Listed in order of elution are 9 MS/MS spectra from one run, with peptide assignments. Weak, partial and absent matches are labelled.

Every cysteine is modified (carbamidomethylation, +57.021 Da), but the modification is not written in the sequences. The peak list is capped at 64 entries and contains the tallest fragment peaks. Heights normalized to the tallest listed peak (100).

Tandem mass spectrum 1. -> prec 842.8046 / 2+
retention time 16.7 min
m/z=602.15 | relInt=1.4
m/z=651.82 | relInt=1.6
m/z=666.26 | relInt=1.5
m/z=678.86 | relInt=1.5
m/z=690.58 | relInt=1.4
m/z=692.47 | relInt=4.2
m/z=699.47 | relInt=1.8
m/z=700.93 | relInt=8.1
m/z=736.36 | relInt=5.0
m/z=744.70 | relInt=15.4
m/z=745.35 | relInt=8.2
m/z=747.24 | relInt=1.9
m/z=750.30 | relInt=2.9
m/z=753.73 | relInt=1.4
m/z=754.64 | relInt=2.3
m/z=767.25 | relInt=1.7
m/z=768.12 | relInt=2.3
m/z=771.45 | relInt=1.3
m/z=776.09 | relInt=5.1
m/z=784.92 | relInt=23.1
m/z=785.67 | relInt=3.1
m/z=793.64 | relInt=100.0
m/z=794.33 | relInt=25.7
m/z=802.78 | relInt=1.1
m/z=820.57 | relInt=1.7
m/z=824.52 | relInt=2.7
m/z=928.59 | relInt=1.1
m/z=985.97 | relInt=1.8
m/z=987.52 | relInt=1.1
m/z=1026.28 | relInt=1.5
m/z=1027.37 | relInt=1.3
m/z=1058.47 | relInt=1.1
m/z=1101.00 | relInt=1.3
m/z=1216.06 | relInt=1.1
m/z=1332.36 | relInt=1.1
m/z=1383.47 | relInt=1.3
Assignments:
y12-H3PO4++ 700.93
b7-H3PO4 768.12
b12-H3PO4++ 692.47
p-H3PO4++ 793.64
Suggested sequence: SVS[+79.9663]DDDS[+79.9663]EETQKGK, more likely than not; else S[+79.9663]VSDDDS[+79.9663]EETQKGK, less likely; else SVS[+79.9663]DDDSEET[+79.9663]QKGK, less likely
Measured neutral mass: 1683.595 Da

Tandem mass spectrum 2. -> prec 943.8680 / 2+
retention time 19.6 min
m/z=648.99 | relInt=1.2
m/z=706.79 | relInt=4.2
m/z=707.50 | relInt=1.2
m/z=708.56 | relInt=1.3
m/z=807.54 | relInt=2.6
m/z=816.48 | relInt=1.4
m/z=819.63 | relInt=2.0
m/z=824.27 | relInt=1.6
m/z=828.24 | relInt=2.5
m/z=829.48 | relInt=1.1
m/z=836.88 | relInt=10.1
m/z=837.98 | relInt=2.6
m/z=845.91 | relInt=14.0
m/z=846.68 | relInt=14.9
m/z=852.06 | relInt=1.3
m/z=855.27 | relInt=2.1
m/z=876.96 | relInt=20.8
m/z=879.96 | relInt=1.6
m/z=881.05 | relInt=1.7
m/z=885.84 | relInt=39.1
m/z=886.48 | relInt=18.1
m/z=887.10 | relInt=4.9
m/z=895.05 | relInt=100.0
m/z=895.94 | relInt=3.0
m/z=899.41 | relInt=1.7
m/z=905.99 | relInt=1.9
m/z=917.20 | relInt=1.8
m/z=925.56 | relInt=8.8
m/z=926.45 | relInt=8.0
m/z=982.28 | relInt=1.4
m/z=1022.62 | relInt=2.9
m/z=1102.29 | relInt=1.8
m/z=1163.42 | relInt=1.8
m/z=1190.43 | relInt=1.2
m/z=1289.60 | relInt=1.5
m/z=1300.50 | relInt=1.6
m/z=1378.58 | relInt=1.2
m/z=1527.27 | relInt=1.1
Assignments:
y9 807.54
y11 1022.62
p-H3PO4++ 895.05
Suggested sequence: S[+79.9663]RTGSES[+79.9663]SQTGASATSGR, less likely; else SRTGSES[+79.9663]S[+79.9663]QTGASATSGR, less likely; else SRTGS[+79.9663]ES[+79.9663]SQTGASATSGR, less likely; else S[+79.9663]RTGS[+79.9663]ESSQTGASATSGR, less likely
Measured neutral mass: 1885.721 Da

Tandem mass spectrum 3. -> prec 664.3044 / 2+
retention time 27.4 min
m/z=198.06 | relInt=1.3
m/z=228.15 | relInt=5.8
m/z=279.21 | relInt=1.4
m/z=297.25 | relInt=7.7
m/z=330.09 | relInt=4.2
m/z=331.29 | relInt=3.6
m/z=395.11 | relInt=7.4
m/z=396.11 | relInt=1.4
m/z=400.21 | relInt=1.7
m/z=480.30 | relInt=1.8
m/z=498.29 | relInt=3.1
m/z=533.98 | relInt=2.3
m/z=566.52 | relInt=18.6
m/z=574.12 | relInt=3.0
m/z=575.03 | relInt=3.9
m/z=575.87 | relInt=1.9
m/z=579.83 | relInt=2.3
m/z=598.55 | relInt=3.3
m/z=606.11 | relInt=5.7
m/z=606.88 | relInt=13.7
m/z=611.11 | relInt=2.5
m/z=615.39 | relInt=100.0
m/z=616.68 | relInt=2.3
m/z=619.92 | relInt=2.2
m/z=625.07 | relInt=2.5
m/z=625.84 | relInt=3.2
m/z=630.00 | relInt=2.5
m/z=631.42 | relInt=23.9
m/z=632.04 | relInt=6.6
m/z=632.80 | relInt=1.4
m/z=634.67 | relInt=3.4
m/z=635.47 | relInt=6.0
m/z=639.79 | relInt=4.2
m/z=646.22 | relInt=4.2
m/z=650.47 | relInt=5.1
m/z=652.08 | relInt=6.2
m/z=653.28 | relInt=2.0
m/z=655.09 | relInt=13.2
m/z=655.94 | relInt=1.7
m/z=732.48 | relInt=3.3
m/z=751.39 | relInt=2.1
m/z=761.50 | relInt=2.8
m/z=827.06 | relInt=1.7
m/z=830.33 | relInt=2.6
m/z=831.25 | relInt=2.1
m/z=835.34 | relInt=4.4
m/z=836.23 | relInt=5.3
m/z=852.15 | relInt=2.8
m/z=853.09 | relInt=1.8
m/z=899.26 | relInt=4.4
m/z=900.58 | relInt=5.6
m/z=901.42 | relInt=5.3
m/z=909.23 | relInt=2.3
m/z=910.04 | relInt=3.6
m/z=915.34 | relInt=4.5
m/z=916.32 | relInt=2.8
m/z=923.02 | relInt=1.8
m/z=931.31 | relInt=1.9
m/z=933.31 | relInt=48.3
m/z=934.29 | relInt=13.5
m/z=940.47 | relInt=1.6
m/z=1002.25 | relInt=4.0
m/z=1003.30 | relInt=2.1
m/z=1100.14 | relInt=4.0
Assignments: none made
Suggested sequence: unidentified
Measured neutral mass: 1326.594 Da

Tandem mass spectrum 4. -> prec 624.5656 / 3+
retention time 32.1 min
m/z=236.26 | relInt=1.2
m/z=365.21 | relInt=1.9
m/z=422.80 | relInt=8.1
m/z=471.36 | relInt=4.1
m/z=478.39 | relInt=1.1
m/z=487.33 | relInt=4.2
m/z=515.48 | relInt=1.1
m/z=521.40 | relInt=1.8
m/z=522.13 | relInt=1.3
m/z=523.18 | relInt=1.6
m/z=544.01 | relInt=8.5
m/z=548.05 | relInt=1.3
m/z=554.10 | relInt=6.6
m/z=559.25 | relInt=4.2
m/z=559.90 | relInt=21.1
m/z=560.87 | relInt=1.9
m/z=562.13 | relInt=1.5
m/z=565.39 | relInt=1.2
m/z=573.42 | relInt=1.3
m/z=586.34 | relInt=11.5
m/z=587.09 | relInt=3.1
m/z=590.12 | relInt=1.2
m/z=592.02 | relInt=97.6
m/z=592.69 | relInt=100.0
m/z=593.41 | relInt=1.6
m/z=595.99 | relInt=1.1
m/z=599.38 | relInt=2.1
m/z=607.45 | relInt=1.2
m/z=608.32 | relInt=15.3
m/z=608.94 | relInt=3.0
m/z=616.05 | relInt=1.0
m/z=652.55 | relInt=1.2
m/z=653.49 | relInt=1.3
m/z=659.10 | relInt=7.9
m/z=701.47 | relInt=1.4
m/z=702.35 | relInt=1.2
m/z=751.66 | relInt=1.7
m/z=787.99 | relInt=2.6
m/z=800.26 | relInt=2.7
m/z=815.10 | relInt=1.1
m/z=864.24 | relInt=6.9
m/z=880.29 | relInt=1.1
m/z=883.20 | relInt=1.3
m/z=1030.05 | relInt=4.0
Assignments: none made
Suggested sequence: unassigned
Measured neutral mass: 1870.675 Da

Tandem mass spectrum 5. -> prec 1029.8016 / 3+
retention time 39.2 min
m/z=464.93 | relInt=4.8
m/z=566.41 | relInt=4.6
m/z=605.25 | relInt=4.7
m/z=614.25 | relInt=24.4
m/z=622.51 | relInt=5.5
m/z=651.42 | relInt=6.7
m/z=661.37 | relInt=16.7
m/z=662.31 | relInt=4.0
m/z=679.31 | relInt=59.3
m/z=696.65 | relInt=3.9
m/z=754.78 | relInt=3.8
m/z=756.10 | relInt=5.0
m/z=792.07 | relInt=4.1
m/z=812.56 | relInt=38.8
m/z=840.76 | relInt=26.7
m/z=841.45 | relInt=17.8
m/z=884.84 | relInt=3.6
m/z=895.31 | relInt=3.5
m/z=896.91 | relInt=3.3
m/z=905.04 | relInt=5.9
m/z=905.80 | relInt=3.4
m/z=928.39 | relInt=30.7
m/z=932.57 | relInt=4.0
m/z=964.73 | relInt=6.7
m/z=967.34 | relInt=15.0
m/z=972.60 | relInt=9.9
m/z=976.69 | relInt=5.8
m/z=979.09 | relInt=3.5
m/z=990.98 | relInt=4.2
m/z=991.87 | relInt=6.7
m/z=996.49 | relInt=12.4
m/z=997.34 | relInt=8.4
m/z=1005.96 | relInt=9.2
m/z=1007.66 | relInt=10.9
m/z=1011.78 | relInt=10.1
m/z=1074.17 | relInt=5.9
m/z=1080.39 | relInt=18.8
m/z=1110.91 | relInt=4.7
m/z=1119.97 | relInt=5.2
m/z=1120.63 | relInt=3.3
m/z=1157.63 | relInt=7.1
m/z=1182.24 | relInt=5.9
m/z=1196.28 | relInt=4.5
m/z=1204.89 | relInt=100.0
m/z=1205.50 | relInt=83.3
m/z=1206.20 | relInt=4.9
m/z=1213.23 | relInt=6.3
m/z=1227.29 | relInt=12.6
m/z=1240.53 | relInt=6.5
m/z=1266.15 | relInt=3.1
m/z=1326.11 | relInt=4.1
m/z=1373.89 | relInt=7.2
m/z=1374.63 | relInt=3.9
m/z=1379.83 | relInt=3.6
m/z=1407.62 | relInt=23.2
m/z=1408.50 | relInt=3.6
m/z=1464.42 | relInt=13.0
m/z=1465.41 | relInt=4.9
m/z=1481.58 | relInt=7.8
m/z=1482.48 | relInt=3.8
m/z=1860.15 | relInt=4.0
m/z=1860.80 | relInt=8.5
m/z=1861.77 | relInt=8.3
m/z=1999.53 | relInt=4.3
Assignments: none made
Suggested sequence: no peptide assigned
Measured neutral mass: 3086.383 Da

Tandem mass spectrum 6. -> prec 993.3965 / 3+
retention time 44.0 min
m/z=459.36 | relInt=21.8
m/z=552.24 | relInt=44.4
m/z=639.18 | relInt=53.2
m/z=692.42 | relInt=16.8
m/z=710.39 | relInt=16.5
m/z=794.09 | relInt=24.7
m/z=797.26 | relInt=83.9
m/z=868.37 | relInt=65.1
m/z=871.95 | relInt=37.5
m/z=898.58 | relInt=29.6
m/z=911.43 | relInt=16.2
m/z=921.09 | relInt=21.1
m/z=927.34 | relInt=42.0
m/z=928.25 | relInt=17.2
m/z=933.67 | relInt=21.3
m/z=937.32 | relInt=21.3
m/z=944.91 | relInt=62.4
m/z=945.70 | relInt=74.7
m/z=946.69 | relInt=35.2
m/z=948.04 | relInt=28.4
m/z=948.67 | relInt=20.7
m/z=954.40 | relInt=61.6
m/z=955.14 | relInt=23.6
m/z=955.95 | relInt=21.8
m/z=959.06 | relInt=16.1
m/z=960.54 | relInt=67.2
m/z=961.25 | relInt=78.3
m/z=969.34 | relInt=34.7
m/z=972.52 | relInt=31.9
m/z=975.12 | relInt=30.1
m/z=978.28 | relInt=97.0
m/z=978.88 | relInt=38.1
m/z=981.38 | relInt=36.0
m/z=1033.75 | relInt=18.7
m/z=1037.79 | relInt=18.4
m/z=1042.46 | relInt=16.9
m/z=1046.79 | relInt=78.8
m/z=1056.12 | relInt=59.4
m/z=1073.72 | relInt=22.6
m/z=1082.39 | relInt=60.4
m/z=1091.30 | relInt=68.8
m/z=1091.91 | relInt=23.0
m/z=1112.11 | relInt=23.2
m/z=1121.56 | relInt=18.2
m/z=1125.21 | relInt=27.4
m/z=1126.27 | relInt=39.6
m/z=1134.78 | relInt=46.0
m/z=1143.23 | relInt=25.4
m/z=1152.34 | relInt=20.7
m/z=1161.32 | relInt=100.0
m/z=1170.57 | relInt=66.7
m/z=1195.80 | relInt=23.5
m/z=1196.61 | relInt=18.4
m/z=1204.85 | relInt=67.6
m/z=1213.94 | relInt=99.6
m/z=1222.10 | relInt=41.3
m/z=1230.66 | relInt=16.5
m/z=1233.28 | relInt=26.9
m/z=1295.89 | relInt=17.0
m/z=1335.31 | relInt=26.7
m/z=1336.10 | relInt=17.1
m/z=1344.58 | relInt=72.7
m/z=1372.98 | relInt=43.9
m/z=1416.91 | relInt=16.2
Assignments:
y6 552.24
y7 639.18
y8 710.39
y9 797.26
y10 868.37
y11 981.38
y20++ 969.34
b19++ 1056.12
b20++ 1091.30
b21++ 1134.78
b22++ 1170.57
b23++ 1213.94
b26++ 1344.58
b27++ 1372.98
b28++ 1416.91
b16-H2O++ 911.43
b25-H3PO4++ 1222.10
b26-H3PO4++ 1295.89
b20-H3PO4++ or b9 1042.46
b22-H3PO4++ or y13-H2O 1121.56
p-H3PO4+++ 960.54
Suggested sequence: DSQDTS[+79.9663]AEQSDHDDEVASLASASGGFGSK, less likely; else DS[+79.9663]QDTSAEQSDHDDEVASLASASGGFGSK, less likely; else DSQDT[+79.9663]SAEQSDHDDEVASLASASGGFGSK, less likely; else DSQDTSAEQS[+79.9663]DHDDEVASLASASGGFGSK, less likely
Measured neutral mass: 2977.168 Da

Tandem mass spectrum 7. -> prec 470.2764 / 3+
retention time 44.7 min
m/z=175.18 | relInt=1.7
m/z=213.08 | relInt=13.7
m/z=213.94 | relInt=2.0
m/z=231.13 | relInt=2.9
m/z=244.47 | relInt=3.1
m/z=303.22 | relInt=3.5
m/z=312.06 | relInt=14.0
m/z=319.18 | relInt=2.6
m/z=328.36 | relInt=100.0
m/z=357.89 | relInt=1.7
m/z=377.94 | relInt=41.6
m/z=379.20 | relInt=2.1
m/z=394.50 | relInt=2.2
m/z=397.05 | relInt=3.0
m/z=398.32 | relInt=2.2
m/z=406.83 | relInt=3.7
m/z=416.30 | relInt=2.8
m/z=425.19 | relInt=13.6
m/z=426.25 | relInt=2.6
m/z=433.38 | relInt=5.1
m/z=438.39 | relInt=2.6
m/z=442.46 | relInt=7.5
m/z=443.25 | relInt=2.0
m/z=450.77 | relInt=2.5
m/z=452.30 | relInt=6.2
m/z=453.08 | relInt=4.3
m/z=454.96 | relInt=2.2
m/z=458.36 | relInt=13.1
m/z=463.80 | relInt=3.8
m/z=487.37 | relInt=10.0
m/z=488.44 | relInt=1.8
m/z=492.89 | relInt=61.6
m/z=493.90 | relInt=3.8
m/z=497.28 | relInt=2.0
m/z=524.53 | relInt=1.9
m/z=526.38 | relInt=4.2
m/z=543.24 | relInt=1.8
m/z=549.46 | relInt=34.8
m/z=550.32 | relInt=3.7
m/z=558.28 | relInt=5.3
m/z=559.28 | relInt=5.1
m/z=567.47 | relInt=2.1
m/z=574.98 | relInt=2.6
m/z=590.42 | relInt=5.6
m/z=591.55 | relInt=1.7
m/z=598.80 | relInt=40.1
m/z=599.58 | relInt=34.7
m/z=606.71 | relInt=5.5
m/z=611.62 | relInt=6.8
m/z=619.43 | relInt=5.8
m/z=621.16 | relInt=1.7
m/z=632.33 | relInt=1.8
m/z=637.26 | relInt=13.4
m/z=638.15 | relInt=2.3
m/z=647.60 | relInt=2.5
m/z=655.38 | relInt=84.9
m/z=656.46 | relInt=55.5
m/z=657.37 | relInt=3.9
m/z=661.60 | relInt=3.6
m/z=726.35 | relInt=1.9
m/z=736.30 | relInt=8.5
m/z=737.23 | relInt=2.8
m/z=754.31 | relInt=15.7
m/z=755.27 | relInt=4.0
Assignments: none made
Suggested sequence: not identified
Measured neutral mass: 1407.807 Da

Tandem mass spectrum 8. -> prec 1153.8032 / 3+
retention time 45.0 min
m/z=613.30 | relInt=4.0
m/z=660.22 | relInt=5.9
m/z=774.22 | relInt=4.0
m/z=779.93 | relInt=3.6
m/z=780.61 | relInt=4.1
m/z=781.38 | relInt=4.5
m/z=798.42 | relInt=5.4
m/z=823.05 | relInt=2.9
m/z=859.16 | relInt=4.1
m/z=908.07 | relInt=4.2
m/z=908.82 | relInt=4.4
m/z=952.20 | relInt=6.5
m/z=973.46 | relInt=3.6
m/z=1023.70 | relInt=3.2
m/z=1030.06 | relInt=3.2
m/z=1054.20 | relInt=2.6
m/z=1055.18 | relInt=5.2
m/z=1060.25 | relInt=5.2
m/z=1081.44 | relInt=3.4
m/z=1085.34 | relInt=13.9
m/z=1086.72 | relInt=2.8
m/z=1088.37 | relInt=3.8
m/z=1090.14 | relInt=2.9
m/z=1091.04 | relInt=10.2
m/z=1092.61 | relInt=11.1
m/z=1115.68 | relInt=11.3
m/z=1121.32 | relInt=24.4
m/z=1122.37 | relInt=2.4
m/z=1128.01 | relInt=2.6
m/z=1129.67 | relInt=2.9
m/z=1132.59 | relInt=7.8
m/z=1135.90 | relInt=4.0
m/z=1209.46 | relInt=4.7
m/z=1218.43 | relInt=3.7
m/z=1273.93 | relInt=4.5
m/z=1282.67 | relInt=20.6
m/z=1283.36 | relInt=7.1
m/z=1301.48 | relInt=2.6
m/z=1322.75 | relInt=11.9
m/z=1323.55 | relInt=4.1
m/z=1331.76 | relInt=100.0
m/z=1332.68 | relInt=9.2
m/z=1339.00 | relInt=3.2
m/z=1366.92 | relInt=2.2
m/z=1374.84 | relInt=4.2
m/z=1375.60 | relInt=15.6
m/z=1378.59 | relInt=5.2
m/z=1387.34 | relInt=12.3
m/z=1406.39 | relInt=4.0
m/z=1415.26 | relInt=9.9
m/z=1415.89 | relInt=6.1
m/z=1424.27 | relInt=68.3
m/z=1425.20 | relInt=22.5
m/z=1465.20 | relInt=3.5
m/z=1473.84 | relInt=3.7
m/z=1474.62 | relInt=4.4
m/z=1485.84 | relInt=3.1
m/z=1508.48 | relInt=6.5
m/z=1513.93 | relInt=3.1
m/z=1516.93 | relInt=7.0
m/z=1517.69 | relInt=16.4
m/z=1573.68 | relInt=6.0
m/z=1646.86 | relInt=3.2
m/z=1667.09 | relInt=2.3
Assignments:
y8 973.46
y9 1088.37
y19++ 1090.14
y21++ 1218.43
y23++ 1331.76
y25++ 1424.27
y26++ 1473.84
y29+++ 1092.61
b6 613.30
b8 798.42
b24++ 1301.48
y23-H2O++ 1322.75
y24-NH3++ 1387.34
y25-H2O++ 1415.26
b8-NH3 781.38
y23-H3PO4++ or y22++ 1282.67
p-H3PO4+++ 1121.32
Suggested sequence: IALESVGQPEEQM[+15.9949]ESGNCS[+79.9663]GGDDDWTHLSSK, about even; else IALESVGQPEEQM[+15.9949]ESGNCSGGDDDWTHLSS[+79.9663]K, less likely; else IALESVGQPEEQM[+15.9949]ES[+79.9663]GNCSGGDDDWTHLSSK, less likely; else IALESVGQPEEQM[+15.9949]ESGNCSGGDDDWTHLS[+79.9663]SK, less likely
Measured neutral mass: 3458.388 Da

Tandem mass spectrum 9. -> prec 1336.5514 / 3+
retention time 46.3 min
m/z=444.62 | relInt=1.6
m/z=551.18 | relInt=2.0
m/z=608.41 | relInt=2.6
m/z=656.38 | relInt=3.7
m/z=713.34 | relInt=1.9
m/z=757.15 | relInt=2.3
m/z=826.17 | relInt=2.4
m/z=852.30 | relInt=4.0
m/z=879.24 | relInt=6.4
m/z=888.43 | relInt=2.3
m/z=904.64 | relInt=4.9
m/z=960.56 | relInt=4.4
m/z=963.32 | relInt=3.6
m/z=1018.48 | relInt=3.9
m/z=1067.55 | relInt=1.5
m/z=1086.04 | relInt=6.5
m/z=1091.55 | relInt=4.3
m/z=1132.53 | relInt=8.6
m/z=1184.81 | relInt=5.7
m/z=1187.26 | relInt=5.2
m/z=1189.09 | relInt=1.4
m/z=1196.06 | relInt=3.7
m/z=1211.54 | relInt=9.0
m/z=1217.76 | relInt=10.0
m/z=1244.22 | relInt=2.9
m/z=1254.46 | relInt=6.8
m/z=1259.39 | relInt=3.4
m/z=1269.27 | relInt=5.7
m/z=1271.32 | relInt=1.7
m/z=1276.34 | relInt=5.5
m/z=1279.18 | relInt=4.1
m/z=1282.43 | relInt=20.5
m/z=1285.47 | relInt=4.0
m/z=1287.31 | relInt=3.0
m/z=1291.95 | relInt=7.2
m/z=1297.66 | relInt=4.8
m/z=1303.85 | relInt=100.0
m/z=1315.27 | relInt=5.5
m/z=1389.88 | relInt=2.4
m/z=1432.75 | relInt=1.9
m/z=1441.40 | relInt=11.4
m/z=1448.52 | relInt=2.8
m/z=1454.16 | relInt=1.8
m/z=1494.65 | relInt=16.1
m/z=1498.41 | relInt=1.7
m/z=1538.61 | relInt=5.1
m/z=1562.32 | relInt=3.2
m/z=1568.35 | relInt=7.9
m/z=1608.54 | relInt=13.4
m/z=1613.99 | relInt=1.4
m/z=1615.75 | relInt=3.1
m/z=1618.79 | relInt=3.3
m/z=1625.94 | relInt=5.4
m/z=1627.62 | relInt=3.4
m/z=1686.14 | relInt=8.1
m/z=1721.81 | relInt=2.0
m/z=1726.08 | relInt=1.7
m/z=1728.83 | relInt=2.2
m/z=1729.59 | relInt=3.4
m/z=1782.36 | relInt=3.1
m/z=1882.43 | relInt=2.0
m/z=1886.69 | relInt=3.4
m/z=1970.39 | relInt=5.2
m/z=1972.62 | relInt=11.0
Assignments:
y6 656.38
y10 1132.53
y18++ 1018.48
y32+++ 1217.76
b12 1441.40
b17 1972.62
b20++ 1187.26
b28++ 1625.94
y16-H3PO4++ 852.30
y20-H3PO4++ 1091.55
y32-H2O+++ 1211.54
b5-H2O 551.18
b21-H3PO4++ 1196.06
b25-H3PO4++ 1389.88
b26-H3PO4++ 1454.16
b29-H3PO4++ 1627.62
b33-H2O++ 1886.69
b34-H3PO4++ 1882.43
p-H3PO4+++ 1303.85
Suggested sequence: IDEPNTPYHNM[+15.9949]IGDDEDAYS[+79.9663]DSEGNEVM[+15.9949]TPDILAK, more likely than not; else IDEPNTPYHNM[+15.9949]IGDDEDAYSDS[+79.9663]EGNEVM[+15.9949]TPDILAK, less likely
Measured neutral mass: 4006.632 Da

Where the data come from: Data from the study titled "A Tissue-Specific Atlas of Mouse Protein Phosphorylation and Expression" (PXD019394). Sample: Mus musculus. Recorded for this sample: run type: fraction series; material: testis; extract: phosphopeptides, SCX-IMAC enrichment; fraction: 6. Protease: trypsin. Instrument and fragmentation method: LTQ Orbitrap, CID. Fragment masses are of low resolution, good to about 0.5 m/z.